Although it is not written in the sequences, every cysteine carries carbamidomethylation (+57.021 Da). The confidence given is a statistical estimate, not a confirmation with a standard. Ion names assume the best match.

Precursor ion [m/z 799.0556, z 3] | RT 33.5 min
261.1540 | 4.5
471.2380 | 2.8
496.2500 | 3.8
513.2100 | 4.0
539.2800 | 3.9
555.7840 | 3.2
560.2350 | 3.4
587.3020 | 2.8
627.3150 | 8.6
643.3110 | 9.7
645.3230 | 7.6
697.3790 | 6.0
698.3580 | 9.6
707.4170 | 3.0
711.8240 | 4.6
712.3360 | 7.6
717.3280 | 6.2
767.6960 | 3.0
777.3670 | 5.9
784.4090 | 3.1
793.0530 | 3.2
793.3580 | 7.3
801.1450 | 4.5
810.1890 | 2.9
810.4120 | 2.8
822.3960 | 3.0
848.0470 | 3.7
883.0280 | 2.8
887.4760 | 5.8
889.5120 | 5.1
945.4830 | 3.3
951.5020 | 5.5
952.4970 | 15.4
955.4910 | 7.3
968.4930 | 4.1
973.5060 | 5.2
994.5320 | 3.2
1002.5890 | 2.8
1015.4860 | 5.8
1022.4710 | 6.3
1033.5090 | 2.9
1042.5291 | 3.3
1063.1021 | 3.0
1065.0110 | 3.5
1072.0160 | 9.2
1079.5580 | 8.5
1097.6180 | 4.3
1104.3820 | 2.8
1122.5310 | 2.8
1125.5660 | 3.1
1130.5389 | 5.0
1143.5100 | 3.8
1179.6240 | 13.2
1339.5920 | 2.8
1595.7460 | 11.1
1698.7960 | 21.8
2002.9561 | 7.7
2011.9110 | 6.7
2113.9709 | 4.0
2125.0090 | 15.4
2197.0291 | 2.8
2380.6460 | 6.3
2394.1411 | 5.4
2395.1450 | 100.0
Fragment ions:
697.3790	y6
973.5060	y8 +YL
555.7840	y9²⁺ +H
1122.5310	b9
711.8240	b11²⁺ +YH
793.3580	b12²⁺ +Y
1698.7960	b13 +L
1015.4860	b16²⁺ +PFS
1072.0160	b17²⁺ +L
955.4910	y8-H2O
2011.9110	b16-H2O
2125.0090	b17-H2O
793.0530	p-H2O³⁺
2395.1450	p
Best match: FFTREPQDTYHYLPFSLPH
Certainty: 90%
Runners-up: n/a
Mods: none; Elemental formula: C115H155N27O30; Bonds covered: 7 of 18; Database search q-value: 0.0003; Organism: Homo sapiens; Termini: one end was not made by the enzyme

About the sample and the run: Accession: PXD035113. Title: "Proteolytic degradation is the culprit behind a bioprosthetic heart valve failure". The material is from Homo sapiens. For digestion, trypsin was used. Tandem mass spectra were obtained on maXis.